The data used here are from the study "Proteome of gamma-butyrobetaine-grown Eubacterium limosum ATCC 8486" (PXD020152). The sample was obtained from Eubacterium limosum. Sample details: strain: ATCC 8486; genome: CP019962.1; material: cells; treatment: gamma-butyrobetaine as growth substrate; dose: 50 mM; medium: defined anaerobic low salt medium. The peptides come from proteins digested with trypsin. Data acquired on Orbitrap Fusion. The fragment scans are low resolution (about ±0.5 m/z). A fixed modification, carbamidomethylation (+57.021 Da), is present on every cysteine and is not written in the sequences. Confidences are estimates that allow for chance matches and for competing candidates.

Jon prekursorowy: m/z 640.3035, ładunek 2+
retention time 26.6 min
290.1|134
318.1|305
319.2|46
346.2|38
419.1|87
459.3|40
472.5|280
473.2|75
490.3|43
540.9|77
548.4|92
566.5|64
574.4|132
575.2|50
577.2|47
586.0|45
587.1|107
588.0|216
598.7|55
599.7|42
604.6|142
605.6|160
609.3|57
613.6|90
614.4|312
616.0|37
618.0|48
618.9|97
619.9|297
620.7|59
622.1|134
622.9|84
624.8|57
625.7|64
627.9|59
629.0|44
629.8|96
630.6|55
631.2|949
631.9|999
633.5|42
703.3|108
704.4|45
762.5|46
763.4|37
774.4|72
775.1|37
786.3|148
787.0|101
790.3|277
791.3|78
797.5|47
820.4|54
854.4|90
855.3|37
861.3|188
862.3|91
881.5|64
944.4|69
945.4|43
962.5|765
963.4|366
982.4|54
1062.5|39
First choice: MWTASEDLQAK
Chance of being right: 99%
Modifications: none
Monoisotopic mass: 1278.5914 Da
Error: +0.8 ppm
Share of listed intensity explained: 44%
Backbone bonds with an ion: 8 of 10
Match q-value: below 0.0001
Source protein: Peptidase S8/S53 domain-containing protein (B2M23_13750, A0AAC9QW08)
Protein positions: 204-214
Species: Eubacterium limosum
Observed mass: 1278.592 Da
Order taken from the database: M1-W2, A10-K11
Interpreted peaks:
a2+	290.1
b2+	318.1
y3+	346.2
b3+	419.1
y4+	459.3
b4+	490.3
y5+	574.4
y5+ 13C	575.2
b5+	577.2
p-H2O++	631.2
y6+	703.3
y6+ 13C	704.4
y7+	790.3
y7+ 13C	791.3
y8+	861.3
y8+ 13C	862.3
y9-H2O+	944.4
y9+	962.5
y9+ 13C	963.4
b9+	1062.5